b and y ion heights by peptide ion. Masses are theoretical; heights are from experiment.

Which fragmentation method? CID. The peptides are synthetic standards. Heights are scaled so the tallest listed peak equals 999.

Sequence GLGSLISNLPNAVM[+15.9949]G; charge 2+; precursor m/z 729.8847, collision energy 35
223.075 121 y2
228.134 10 b3
315.166 15 b4
322.143 90 y3
393.180 43 y4
428.250 74 b5
507.223 26 y5
541.334 382 b6
604.276 999 y6
628.366 81 b7
717.360 156 y7
742.409 46 b8
831.403 80 y8
855.493 621 b9
918.435 776 y9
952.546 25 b10
1031.519 65 y10
1066.589 58 b11
1137.626 171 b12
1144.603 19 y11
1231.635 6 y12
1236.695 520 b13

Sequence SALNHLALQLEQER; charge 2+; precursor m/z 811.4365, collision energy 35
272.160 20 b3
304.162 8 y2
386.203 30 b4
432.220 58 y3
458.248 18 y7^2
523.262 140 b5
531.309 13 b10^2
550.309 24 y9^2
561.263 88 y4
618.838 185 y10^2
636.346 240 b6
659.859 15 b12^2
674.347 118 y5
675.860 151 y11^2
707.383 163 b7
724.381 72 b13^2
732.402 108 y12^2
802.405 999 y6
820.468 24 b8
915.489 321 y7
948.526 67 b9
986.527 621 y8
1061.610 55 b10
1099.611 331 y9
1190.653 60 b11
1236.670 123 y10
1318.711 22 b12
1350.712 15 y11
1447.754 60 b13
1463.797 6 y12

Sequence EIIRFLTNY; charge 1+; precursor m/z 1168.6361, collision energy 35
356.218 11 b3
397.172 13 y3
510.256 8 y4
512.319 297 b4
657.324 24 y5
659.388 99 b5
772.472 92 b6
813.425 128 y6
873.519 145 b7
926.509 127 y7
987.562 999 b8
1039.594 780 y8

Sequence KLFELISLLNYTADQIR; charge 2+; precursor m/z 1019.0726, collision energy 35
389.255 45 b3
416.262 63 y3
490.743 31 y8^2
518.297 30 b4
529.336 27 b9^2
531.289 130 y4
586.358 71 b10^2
602.326 162 y5
631.381 100 b5
647.344 52 y11^2
703.373 328 y6
718.413 116 b12^2
744.465 306 b6
760.428 108 y13^2
811.445 109 b14^2
824.949 116 y14^2
831.497 323 b7
866.437 375 y7
875.475 609 b15^2
898.483 87 y15^2
932.017 163 b16^2
944.582 840 b8
955.025 881 y16^2
980.480 999 y8
1057.666 418 b9
1093.564 918 y9
1171.708 160 b10
1206.648 337 y10
1293.680 841 y11
1334.772 103 b11
1406.764 527 y12
1435.820 188 b12
1506.857 82 b13
1519.848 149 y13
1621.884 170 b14
1648.891 67 y14
1749.942 87 b15
1795.959 175 y15
1863.026 156 b16
1909.043 88 y16